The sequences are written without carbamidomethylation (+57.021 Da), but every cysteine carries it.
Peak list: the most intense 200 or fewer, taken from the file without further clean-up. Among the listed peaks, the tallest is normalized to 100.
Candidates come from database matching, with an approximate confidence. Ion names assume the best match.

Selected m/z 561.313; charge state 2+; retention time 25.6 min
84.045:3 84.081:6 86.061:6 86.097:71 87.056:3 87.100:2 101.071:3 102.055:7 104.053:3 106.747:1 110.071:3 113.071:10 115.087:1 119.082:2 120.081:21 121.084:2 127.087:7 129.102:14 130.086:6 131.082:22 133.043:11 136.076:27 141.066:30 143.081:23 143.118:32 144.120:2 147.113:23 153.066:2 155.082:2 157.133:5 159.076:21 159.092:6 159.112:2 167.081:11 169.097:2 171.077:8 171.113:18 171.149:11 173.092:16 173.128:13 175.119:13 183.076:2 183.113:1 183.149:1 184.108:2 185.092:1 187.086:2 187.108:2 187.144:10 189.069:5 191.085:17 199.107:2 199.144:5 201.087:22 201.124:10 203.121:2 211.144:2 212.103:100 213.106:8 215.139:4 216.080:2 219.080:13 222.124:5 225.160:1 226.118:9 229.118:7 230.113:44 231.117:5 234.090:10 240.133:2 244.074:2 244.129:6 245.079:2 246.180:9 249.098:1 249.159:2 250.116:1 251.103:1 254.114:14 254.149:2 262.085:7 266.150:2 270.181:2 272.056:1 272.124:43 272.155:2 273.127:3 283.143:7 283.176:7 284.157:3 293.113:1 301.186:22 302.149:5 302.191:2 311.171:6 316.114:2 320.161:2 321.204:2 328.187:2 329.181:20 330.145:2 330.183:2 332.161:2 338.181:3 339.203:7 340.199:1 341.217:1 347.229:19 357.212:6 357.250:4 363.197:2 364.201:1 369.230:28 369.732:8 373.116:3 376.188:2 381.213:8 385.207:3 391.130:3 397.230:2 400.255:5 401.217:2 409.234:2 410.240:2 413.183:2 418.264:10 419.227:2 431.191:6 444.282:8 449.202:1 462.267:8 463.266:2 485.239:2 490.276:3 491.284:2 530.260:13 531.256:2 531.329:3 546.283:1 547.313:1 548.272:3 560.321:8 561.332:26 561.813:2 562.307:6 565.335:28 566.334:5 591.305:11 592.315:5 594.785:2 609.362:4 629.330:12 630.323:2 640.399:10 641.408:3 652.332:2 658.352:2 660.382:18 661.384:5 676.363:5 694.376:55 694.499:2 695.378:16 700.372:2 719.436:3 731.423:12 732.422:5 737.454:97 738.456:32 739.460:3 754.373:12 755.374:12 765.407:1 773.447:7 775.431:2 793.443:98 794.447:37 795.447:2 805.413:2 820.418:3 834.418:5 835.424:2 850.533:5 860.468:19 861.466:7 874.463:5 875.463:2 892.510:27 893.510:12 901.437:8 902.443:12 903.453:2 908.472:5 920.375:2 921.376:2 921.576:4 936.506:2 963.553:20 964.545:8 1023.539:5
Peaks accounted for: 147.113 (y1), 246.180 (y2), 347.229 (y3), 418.264 (y4), 565.335 (y5), 694.376 (y6), 793.443 (y7), 397.230 (y7++), 892.510 (y8), 963.553 (y9), 159.076 (b2), 230.113 (b3), 329.181 (b4), 129.102 (y1-H2O), 130.086 (y1-NH3), 400.255 (y4-H2O), 676.363 (y6-H2O), 775.431 (y7-H2O), 141.066 (b2-H2O), 212.103 (b3-H2O), 311.171 (b4-H2O), 410.240 (b5-H2O), 131.082 (a2), 301.186 (a4), 270.181 (internal AVV), 302.149 (internal FAT-H2O), 320.161 (internal FAT), 328.187 (internal VVE), 376.188 (internal VEF), 419.227 (internal FATV), 449.202 (internal EFAT), 84.045 (imm. E-H2O), 84.081 (imm. K-NH3), 102.055 (imm. E), 120.081 (imm. F), 121.084 (imm. F isotope), 213.106 (b3-H2O isotope), 231.117 (b3 isotope), 302.191 (a4 isotope), 330.183 (b4 isotope), 566.334 (y5 isotope), 695.378 (y6 isotope), 794.447 (y7 isotope), 795.447 (y7 2nd isotope), 893.510 (y8 isotope)
Top hit: GTAVVEFATVK (99%)
Modifications: none; Formula: C51H84N12O16; Monoisotopic mass: 1120.6128 Da; Share of listed intensity explained: 40%; Bond coverage: 9 of 10; From protein: DnaJ homolog subfamily C member 17 (DNAJC17, Q9NVM6); Protein's organism: Homo sapiens; Neutral mass: 1120.611 Da

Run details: Taxon: Homo sapiens. Sample conditions: run type: fraction series; strain: Hep3B; material: cells; health: hepatocellular carcinoma; method: Q Exactive, data-dependent LC-MS/MS; fraction: fraction 4. Fragmented using HCD.